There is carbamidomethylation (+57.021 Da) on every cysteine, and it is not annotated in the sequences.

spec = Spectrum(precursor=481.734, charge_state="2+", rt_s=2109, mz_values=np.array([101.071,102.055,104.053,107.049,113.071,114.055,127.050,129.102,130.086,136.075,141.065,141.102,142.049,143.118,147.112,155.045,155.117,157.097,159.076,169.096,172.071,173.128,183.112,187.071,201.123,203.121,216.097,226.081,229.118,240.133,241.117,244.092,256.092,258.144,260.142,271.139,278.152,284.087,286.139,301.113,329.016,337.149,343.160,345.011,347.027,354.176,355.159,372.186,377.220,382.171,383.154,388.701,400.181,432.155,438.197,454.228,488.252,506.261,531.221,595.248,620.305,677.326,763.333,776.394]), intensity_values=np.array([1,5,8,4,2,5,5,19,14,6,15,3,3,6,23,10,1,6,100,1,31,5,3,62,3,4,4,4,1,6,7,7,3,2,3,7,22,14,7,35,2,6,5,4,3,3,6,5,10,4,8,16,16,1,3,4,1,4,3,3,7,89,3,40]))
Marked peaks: immonium E = 102.055, immonium M = 104.053, y1-H2O = 129.102, y1-NH3 = 130.086, y1 = 147.112, int VG = 157.097, a2 = 159.076, int GN = 172.071, b2 = 187.071, int EV-CO = 201.123, int NE-CO = 216.097, int NE-H2O = 226.081, int EV = 229.118, int NE = 244.092, a3 = 258.144, y2-H2O = 260.142, int VGN = 271.139, y2 = 278.152, b3 = 286.139, int GNE = 301.113, b4 = 343.160, y3 = 377.220, y7^2+ = 388.701, int VGNE = 400.181, y4-H2O = 488.252, y4 = 506.261, y5 = 620.305, y6 = 677.326, y7 = 776.394
Best match: DAVGNEVMK
Match confidence: near certain, 99%
Share of listed intensity explained: 77%
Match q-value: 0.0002
Protein: BMA-CCG-1, isoform a (bma-ccg-1, A0A0K0JR01)
Neutral mass: 961.453 Da

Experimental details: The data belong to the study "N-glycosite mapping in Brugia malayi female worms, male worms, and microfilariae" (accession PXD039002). The analysed material came from Brugia malayi. The sample: material: whole worms; time: adult female; treatment: PNGase F deglycosylation in 18O water; extract: total tryptic peptides (no enrichment). Digest: trypsin. Instrument and fragmentation method: Q Exactive, HCD.